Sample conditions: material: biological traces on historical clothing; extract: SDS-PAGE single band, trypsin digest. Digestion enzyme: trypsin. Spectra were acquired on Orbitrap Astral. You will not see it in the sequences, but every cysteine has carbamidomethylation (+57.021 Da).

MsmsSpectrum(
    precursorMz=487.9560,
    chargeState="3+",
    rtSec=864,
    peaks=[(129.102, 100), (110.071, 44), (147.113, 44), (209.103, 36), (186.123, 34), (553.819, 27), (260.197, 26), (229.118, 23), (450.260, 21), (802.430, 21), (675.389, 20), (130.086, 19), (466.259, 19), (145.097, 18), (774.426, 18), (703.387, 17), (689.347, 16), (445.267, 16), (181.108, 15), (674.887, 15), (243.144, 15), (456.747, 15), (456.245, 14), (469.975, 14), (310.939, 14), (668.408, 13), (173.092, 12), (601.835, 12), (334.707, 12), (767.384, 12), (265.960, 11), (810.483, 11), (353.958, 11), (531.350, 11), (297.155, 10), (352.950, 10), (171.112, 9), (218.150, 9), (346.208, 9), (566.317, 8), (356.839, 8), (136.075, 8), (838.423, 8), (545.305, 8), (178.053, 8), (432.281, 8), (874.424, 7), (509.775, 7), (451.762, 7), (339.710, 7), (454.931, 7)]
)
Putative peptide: LGGKPAQAAHVTLAK, 99%
Mass error: -0.1 ppm | Explained intensity: 49% | Backbone bonds with an ion: 10 of 14 | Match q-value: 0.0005 | Order not shown by the fragments: G3-K4, P5-Q7
Peak labels:
  129.102 y1-18
  110.071 Imm-H
  147.113 y1
  553.819 y11(2+)
  450.260 y14(3+)
  675.389 y14(2+) isotope
  130.086 y1-17
  466.259 b10(2+)
  674.887 y14(2+)
  243.144 int GGK
  668.408 y6
  334.707 y6(2+)
  810.483 y8
  531.350 y5
  297.155 int PAQ
  171.112 b2
  218.150 y2
  566.317 b12(2+)
  545.305 y11-17(2+)
  432.281 y4